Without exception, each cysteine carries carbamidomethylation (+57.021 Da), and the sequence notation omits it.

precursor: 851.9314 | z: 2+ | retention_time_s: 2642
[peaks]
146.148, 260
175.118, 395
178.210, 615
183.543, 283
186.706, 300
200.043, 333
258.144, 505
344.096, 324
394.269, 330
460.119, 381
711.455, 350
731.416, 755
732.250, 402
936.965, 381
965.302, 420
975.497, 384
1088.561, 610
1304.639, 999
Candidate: DGILSELEDKWELR [fairly confident, 90%]
Formula: C75H119N19O26
Intensity explained: 45%
Bond coverage: 5 of 13
Source protein: Uncharacterized protein (Fjoh_3940, A5FCX4)
Position in protein: 130-143
Species: Flavobacterium johnsoniae
Measured neutral mass: 1701.848 Da
Order not shown by the fragments: D1-L4, S5-E6, E8-D9, K10-L13
Ion assignments:
mz,ion
175.118,y1+
258.144,a3+
731.416,y5+
975.497,y7+
1088.561,y8+
1304.639,y10+

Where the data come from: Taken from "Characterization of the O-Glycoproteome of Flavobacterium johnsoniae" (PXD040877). The sample was prepared from Flavobacterium johnsoniae UW101. Sample details: strain: UW101; material: soluble fraction; extract: SDS-PAGE gel bands, trypsin digest. Proteins were digested with trypsin. Instrument | Orbitrap Fusion Lumos.